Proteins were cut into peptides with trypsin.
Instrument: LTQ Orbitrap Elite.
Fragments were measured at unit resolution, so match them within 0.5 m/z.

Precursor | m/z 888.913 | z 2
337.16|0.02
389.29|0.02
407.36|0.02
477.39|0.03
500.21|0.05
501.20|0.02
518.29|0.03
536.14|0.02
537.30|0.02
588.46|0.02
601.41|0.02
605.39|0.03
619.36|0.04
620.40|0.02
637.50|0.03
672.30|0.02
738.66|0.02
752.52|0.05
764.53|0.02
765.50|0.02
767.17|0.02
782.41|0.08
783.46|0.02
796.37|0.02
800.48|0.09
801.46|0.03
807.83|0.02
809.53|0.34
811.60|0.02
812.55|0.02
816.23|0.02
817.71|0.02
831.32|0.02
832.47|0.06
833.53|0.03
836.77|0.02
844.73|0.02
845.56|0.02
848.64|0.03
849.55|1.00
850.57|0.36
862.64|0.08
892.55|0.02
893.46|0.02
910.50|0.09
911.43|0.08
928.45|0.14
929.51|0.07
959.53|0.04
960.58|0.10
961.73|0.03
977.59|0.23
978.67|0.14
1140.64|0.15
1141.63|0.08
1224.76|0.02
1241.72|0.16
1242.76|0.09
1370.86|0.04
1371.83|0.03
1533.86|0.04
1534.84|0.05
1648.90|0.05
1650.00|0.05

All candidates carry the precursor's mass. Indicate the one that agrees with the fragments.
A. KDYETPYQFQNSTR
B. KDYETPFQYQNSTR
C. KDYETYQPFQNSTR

C, KDYETYQPFQNSTR. Looking at matched b and y ions, we get 13 for A, 12 for B and 16 for C.

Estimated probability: 99%
Fragment ions:
- b3-H2O, 389.29
- b3, 407.36
- y4, 477.39
- b4-H2O, 518.29
- y5-NH3, 588.46
- y5, 605.39
- b5-H2O, 619.36
- b5, 637.50
- y6, 752.52
- b6-H2O, 782.41
- b6, 800.48
- b6 isotope, 801.46
- y7-NH3, 832.47
- y7-NH3 isotope, 833.53
- y7, 849.55
- y7 isotope, 850.57
- b7-H2O, 910.50
- b7, 928.45
- b7 isotope, 929.51
- y8-H2O, 959.53
- y8-NH3, 960.58
- y8-NH3 isotope, 961.73
- y8, 977.59
- y8 isotope, 978.67
- y9, 1140.64
- y9 isotope, 1141.63
- y10-NH3, 1224.76
- y10, 1241.72
- y10 isotope, 1242.76
- y11, 1370.86
- y11 isotope, 1371.83
- y12, 1533.86
- y13, 1648.90
- y13 isotope, 1650.00